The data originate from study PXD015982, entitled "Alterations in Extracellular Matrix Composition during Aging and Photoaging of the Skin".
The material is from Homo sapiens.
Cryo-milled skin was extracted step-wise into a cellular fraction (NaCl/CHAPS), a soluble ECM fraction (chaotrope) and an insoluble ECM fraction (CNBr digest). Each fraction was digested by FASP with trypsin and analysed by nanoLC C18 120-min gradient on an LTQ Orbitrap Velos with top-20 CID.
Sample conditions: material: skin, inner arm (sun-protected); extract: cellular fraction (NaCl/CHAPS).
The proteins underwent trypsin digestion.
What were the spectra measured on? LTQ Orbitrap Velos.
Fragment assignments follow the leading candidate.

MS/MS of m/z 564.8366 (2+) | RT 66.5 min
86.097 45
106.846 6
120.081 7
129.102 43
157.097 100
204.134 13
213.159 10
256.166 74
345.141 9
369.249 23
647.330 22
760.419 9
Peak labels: y2 = 204.13 | y7 = 647.33 | y8 = 760.42 | b1 = 157.10 | b2 = 256.17 | b3 = 369.25 | a1 = 129.10 | int. VL = 213.16 | int. GESA = 345.14 | L/I immonium = 86.10
Candidates, best first:
1. [+43.0058]-LVLLGESAVGK (prob. 90%)
Theoretical neutral mass: 1127.6550 Da
Share of listed intensity explained: 96%
Bond coverage: 5 of 10
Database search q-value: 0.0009
Residues whose order the peaks leave open: G5-V9, G10-K11